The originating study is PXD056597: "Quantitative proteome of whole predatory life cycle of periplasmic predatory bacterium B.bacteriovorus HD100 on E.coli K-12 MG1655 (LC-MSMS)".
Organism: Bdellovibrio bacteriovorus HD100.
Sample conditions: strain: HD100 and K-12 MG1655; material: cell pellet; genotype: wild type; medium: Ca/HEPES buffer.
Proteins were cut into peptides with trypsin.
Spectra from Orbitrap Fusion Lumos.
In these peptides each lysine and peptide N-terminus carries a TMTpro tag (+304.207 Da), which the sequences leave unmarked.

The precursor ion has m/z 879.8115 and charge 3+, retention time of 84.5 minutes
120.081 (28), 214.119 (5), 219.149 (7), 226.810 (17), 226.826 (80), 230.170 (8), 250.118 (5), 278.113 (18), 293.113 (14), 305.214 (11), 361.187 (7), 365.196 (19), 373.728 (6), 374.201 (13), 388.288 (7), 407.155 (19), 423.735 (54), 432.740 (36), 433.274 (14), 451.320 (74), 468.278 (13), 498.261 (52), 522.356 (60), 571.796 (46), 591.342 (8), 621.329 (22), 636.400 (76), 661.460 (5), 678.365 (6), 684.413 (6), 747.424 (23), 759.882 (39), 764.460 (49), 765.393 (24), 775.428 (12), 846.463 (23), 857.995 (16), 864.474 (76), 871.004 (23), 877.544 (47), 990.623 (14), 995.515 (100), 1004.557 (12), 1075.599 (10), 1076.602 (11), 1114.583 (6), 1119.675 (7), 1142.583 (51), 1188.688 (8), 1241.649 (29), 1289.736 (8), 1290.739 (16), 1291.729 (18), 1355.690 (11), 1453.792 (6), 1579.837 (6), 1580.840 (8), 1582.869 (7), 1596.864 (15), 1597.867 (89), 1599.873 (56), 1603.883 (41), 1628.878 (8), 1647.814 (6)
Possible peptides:
1) QGTSSVMFVNYEILQNAK [99%]
Modified residues: only the fixed ones | Chemical formula: C105[13C]14H191N25[15N]4O35S | Calculated mass: 2636.4129 Da | Error: -0.1 ppm | Backbone bonds with an ion: 15 of 17 | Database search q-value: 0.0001 | Taxon: Bdellovibrio bacteriovorus | Precursor neutral mass: 2636.413 Da
Peak identities: 120.081 imm. F, 214.119 internal VN, 250.118 internal NY-CO, 278.113 internal NY, 293.113 internal YE, 305.214 tag ion, 361.187 internal FVN, 407.155 internal NYE, 433.274 b1, 451.320 y1, 522.356 y2, 591.342 b3, 636.400 y3, 678.365 b4, 747.424 y4-NH3, 764.460 y4, 846.463 b6-H2O, 864.474 b6, 877.544 y5, 990.623 y6, 995.515 b7, 1114.583 a8, 1119.675 y7, 1142.583 b8, 1241.649 b9, 1355.690 b10, 1647.814 b12